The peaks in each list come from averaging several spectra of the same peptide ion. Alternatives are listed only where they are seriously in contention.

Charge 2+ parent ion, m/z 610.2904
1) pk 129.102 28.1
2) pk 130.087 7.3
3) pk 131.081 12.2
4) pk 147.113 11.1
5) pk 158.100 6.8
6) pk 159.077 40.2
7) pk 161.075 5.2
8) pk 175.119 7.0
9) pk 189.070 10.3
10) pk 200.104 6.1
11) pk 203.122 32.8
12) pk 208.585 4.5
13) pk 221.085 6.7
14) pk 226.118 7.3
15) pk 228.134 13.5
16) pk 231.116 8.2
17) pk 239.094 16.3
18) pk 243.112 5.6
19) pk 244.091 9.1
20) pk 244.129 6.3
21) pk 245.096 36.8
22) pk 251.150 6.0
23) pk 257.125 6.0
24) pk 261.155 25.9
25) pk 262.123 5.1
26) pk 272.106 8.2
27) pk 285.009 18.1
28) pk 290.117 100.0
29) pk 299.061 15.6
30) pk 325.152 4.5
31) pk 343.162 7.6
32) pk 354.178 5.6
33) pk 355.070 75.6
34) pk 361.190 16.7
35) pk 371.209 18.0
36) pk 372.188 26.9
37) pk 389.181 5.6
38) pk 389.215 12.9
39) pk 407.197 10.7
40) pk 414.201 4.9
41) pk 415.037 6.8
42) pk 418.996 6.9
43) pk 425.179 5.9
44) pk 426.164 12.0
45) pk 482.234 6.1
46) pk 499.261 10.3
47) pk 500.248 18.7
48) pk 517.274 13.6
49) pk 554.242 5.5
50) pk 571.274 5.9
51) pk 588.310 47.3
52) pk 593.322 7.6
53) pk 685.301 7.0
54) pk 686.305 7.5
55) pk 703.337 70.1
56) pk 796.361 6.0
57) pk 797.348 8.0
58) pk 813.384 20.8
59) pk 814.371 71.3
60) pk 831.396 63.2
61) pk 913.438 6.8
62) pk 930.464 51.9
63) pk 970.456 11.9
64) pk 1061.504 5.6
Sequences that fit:
* TGMVQDAQQNK - secure, 99%
PTMs: none
Organism: Escherichia coli
Marked peaks:
1) pk 129.102 28.1 y1-18
2) pk 130.087 7.3 y1-17
3) pk 131.081 12.2 a2
4) pk 147.113 11.1 y1
5) pk 158.100 6.8 ?
6) pk 159.077 40.2 b2
7) pk 161.075 5.2 internal GM-28
8) pk 175.119 7.0 ?
9) pk 189.070 10.3 internal GM
10) pk 200.104 6.1 internal AQ
11) pk 203.122 32.8 internal MV-28
12) pk 208.585 4.5 ?
13) pk 221.085 6.7 ?
14) pk 226.118 7.3 ?
15) pk 228.134 13.5 internal VQ
16) pk 231.116 8.2 internal MV
17) pk 239.094 16.3 ?
18) pk 243.112 5.6 internal QN
19) pk 244.091 9.1 internal QD
20) pk 244.129 6.3 y2-17
21) pk 245.096 36.8 ?
22) pk 251.150 6.0 ?
23) pk 257.125 6.0 internal QQ
24) pk 261.155 25.9 y2
25) pk 262.123 5.1 a3
26) pk 272.106 8.2 b3-18
27) pk 285.009 18.1 ?
28) pk 290.117 100.0 b3
29) pk 299.061 15.6 ?
30) pk 325.152 4.5 ?
31) pk 343.162 7.6 internal VQD
32) pk 354.178 5.6 ?
33) pk 355.070 75.6 ?
34) pk 361.190 16.7 ?
35) pk 371.209 18.0 y3-18
36) pk 372.188 26.9 y3-17
37) pk 389.181 5.6 ?
38) pk 389.215 12.9 y3
39) pk 407.197 10.7 y7-18^2
40) pk 414.201 4.9 internal VQDA
41) pk 415.037 6.8 ?
42) pk 418.996 6.9 ?
43) pk 425.179 5.9 ?
44) pk 426.164 12.0 ?
45) pk 482.234 6.1 ?
46) pk 499.261 10.3 y4-18
47) pk 500.248 18.7 y4-17
48) pk 517.274 13.6 y4
49) pk 554.242 5.5 ?
50) pk 571.274 5.9 ?
51) pk 588.310 47.3 y5
52) pk 593.322 7.6 ?
53) pk 685.301 7.0 b7-18
54) pk 686.305 7.5 ?
55) pk 703.337 70.1 y6
56) pk 796.361 6.0 ?
57) pk 797.348 8.0 ?
58) pk 813.384 20.8 ?
59) pk 814.371 71.3 ?
60) pk 831.396 63.2 ?
61) pk 913.438 6.8 y8-17
62) pk 930.464 51.9 y8
63) pk 970.456 11.9 ?
64) pk 1061.504 5.6 y9

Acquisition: The sample derives from Escherichia coli. The method of fragmentation was HCD.